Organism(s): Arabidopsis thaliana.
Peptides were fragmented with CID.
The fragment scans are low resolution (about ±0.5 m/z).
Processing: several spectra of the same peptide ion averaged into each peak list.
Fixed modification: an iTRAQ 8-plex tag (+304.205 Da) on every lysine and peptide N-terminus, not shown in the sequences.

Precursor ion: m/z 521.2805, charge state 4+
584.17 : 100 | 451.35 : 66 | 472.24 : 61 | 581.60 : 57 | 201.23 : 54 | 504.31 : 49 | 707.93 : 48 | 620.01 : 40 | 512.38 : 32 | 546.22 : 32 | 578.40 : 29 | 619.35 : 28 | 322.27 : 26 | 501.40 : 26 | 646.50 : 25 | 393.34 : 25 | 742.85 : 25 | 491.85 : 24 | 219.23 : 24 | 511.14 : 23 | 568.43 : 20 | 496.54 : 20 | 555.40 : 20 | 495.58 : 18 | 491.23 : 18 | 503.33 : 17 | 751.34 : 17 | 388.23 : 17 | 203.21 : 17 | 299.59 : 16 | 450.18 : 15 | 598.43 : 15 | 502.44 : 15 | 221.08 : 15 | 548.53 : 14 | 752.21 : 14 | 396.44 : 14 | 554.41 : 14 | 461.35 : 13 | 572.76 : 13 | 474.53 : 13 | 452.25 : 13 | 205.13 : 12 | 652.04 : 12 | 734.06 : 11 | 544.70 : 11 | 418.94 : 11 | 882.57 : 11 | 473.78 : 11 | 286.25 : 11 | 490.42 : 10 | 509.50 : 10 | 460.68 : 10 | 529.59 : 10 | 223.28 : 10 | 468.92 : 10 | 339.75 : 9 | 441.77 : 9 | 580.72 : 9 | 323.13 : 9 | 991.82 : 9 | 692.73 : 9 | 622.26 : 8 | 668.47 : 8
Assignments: 451.35 y1 +K; 598.43 y2 +F; 546.22 y7++; 646.50 y9++ +EA; 751.34 y11++ +PL; 496.54 b6++; 568.43 b8++ +GS; 581.60 y8++ or b2
Peptide candidates:
1. FEPLEAGSGYEFK [99%]
Elemental formula: C83[13C]14H144N20[15N]2O28 | Backbone bonds with an ion: 6 of 12 | Order not shown by the fragments: F1-E2, P3-L4, E5-A6, G7-S8, G9-E11